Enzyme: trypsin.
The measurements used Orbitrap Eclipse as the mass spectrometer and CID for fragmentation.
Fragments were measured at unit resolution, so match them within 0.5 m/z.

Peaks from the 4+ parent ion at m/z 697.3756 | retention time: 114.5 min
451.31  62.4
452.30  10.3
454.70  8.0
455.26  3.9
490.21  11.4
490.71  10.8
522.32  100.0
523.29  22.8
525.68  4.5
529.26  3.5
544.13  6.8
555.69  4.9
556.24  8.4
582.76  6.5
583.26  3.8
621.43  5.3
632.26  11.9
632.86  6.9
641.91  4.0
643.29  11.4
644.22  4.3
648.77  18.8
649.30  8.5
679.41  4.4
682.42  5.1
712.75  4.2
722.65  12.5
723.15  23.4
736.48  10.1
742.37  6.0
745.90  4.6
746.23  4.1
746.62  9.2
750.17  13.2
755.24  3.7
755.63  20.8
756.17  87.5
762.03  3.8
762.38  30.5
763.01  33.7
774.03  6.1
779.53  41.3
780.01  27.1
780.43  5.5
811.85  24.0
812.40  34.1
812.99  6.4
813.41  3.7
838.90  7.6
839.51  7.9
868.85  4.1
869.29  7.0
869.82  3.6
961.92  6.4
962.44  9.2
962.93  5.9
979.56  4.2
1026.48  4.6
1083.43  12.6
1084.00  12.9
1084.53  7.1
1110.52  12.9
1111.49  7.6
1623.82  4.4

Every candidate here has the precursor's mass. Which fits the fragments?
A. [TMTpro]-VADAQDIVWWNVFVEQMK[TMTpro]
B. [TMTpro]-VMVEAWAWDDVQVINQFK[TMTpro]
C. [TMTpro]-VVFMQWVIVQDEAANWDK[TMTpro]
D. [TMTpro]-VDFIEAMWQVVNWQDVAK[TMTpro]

The peptide is [TMTpro]-VDFIEAMWQVVNWQDVAK[TMTpro] (D). Count of matched b and y ions: 3 for A, 3 for B, 1 for C and 12 for D.

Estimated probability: 99%
Labelled peaks:
451.31 → y(1)
452.30 → y(1) iso1
454.70 → b(5)++
490.21 → b(6)++
522.32 → y(2)
523.29 → y(2) iso1
582.76 → y(7)++
621.43 → y(3)
632.26 → y(8)++
648.77 → b(8)++
736.48 → y(4)
745.90 → y(10)++
762.38 → b(10)++
779.53 → b(4)
812.40 → b(11)++
838.90 → y(11)++
868.85 → b(12)++
962.44 → b(13)++
979.56 → b(6)
1084.00 → b(15)++
1110.52 → b(7)
1111.49 → b(7) iso1